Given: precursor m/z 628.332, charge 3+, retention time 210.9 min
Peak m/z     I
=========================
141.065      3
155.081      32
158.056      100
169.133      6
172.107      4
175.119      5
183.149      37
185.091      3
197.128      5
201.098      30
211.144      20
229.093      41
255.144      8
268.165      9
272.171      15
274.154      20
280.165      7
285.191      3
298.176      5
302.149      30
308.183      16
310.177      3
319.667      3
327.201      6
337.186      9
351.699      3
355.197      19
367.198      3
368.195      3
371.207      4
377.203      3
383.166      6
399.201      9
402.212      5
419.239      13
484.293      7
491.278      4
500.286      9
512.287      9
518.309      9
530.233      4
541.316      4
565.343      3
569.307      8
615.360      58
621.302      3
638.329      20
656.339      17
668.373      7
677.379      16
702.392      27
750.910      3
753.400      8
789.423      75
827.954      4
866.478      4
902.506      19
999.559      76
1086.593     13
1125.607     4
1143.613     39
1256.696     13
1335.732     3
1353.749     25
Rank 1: [+43.0058]-GGAPGFPLGSPLSSPVFPR
Reliability: 0.99
Monoisotopic mass: 1881.9737 Da; Intensity explained: 86%; Cleavages seen: 16 of 18; From protein: Desmin (DES, P17661); Location: 19-37; Observed mass: 1881.974 Da
Peak labels: 175.119 [y1], 272.171 [y2], 419.239 [y3], 518.309 [y4], 615.360 [y5], 308.183 [y5(2+)], 702.392 [y6], 351.699 [y6(2+)], 789.423 [y7], 902.506 [y8], 999.559 [y9], 500.286 [y9(2+)], 1086.593 [y10], 1143.613 [y11], 1256.696 [y12], 1353.749 [y13], 677.379 [y13(2+)], 750.910 [y14(2+)], 827.954 [y16(2+)], 158.056 [b2], 229.093 [b3], 383.166 [b5], 530.233 [b6], 255.144 [y2-NH3], 402.212 [y3-NH3], 491.278 [y9-H2O(2+)], 1125.607 [y11-H2O], 1335.732 [y13-H2O], 668.373 [y13-H2O(2+)], 201.098 [a3], 155.081 [internal-PG], 169.133 [internal-PV-CO], 183.149 [internal-PL-CO], 185.091 [internal-SP], 197.128 [internal-PV], 211.144 [internal-PL], 268.165 [internal-PLG], 280.165 [internal-SPL-H2O], 298.176 [internal-SPL], 302.149 [internal-PGF], 355.197 [internal-PLGS], 399.201 [internal-PGFP], 512.287 [internal-PGFPL], 569.307 [internal-PGFPLG]

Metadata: Taxon: Homo sapiens. Sample conditions: material: saphenous vein tissue; clinical group: varicose vein; extract: 4 M guanidine hydrochloride extract. How were the ions fragmented? By HCD.